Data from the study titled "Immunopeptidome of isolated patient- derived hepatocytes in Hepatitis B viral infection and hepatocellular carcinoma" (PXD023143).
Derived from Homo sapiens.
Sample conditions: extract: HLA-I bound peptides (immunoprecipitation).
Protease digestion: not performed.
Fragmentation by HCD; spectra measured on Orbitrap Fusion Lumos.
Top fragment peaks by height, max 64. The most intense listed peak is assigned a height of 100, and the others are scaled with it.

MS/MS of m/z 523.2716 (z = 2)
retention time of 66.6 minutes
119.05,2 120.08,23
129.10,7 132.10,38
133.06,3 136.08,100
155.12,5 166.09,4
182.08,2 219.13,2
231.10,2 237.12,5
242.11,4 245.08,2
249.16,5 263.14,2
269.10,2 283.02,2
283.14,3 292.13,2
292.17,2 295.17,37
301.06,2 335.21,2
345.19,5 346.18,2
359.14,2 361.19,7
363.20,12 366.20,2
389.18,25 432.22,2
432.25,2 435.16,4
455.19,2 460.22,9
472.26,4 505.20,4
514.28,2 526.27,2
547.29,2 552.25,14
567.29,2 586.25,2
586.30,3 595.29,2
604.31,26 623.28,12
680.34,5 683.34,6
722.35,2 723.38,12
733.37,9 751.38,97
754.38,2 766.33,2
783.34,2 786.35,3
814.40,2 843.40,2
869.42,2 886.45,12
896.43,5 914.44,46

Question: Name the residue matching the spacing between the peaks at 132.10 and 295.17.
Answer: The residue mass of tyrosine (Y) is 163.06, which matches the gap of 163.07.

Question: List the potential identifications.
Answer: KYAPSGFYI
Confidence in the match: 0.99

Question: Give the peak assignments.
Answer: 120.08: immonium F; 132.10: y1; 136.08: immonium Y; 242.11: internal PSG; 292.13: internal SGF; 292.17: b2; 295.17: y2; 335.21: a3; 345.19: b3-H2O; 346.18: b3-NH3; 363.20: b3; 389.18: internal PSGF; 455.19: internal SGFY; 547.29: b5; 552.25: internal PSGFY; 586.30: b6-H2O; 604.31: b6; 683.34: y6; 723.38: a7; 733.37: b7-H2O; 751.38: b7; 754.38: y7; 886.45: a8; 896.43: b8-H2O; 914.44: b8

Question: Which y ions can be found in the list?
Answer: y1, y2, y6 and y7.

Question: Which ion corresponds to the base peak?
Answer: For m/z 136.08, the assignment is immonium Y: the immonium ion of tyrosine.

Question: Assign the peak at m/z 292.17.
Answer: That's b2 at m/z 292.17, in other words the first 2 residues (KY), charge 1+.